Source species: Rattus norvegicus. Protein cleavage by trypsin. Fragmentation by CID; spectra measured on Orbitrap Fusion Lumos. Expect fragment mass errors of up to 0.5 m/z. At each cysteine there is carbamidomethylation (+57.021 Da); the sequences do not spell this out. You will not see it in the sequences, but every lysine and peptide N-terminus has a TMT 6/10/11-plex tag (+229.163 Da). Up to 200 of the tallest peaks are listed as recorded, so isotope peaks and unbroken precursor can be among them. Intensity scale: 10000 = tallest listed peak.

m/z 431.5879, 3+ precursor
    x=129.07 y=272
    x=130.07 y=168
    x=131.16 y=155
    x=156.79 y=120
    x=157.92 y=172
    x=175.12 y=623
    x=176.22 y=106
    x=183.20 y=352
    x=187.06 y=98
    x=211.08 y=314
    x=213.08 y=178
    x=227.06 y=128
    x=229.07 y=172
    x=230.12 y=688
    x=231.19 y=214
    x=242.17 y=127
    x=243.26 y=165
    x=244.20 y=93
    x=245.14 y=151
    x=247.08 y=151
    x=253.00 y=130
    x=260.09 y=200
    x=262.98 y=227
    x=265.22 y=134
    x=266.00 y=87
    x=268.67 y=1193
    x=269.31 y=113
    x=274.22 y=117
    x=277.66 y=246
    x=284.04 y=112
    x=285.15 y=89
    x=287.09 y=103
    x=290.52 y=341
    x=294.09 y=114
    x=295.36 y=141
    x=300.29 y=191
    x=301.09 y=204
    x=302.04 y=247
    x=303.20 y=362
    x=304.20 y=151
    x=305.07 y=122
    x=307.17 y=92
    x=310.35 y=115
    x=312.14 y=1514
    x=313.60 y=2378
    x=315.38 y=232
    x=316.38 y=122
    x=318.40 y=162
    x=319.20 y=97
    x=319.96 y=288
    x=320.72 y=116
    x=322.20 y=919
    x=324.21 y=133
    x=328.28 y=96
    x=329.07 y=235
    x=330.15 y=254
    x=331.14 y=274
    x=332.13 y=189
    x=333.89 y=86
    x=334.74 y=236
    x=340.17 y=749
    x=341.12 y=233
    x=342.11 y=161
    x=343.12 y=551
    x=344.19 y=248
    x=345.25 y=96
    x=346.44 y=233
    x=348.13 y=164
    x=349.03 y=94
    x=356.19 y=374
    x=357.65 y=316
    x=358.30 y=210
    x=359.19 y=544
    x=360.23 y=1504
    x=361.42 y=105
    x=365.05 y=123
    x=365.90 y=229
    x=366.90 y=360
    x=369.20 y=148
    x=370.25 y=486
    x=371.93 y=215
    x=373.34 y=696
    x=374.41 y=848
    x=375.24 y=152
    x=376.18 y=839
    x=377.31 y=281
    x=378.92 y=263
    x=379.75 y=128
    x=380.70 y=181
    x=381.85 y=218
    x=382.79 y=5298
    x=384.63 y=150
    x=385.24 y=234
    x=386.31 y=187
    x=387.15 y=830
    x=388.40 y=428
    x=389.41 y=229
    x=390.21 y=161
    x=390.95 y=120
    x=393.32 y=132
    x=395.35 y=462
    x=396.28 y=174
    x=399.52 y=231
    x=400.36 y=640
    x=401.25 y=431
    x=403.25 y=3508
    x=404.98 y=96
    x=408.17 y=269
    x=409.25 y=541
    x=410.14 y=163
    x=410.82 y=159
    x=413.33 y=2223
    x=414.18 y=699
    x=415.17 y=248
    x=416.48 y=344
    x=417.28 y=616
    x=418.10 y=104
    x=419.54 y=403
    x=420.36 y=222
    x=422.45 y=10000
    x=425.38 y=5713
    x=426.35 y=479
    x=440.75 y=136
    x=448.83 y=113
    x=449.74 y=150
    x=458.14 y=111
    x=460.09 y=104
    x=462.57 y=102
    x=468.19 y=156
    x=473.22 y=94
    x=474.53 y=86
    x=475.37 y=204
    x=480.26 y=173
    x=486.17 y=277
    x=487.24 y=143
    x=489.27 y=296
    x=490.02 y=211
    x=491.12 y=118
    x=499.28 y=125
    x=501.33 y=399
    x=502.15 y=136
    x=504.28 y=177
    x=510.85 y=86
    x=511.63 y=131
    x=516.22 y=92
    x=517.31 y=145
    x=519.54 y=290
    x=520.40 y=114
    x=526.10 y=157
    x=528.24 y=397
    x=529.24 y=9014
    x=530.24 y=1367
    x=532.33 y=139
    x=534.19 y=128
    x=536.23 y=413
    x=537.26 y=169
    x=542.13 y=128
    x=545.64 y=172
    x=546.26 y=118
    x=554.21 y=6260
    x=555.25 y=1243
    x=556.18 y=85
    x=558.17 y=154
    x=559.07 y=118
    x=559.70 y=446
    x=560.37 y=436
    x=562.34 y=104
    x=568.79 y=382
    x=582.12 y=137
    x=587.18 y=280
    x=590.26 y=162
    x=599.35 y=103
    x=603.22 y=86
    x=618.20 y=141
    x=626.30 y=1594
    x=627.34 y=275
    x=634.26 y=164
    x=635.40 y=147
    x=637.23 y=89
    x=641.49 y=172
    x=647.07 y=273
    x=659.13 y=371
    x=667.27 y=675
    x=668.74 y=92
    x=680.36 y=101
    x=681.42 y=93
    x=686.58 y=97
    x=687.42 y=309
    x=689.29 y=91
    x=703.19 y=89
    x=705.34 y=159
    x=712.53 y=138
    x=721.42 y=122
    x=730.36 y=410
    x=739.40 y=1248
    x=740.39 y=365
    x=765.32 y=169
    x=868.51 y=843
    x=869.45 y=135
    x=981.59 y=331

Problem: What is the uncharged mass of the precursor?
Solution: Take the m/z, subtract 1.00728, multiply what remains by 3, and you get 1291.742 Da.

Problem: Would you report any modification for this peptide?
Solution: No reportable modification.

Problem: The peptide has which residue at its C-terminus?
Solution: Arginine (R)

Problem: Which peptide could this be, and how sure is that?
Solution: LGEPLELHR
Reliability: very strong, 99%

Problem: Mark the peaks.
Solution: 529.24 b3; 554.21 y4; 382.79 y6^2; 313.60 b4^2; 626.30 b4; 312.14 y2; 530.24 b3+i; 739.40 b5; 555.25 y4+i; 268.67 y4-18^2; 868.51 b6; 667.27 y5; 175.12 y1; 343.12 b1; 740.39 b5+i; 981.59 b7; 627.34 b4+i; 869.45 b6+i

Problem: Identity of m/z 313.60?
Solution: m/z 313.60 is due to b4^2, that is, the first 4 residues (LGEP), charge 2+.

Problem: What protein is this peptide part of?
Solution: Macrophage-expressed gene 1 protein (Mpeg1, A0A8I6AL73), residues 636 to 644.

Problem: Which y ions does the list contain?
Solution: y1, y2, y4, y5 and y6.

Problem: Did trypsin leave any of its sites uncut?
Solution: It has none.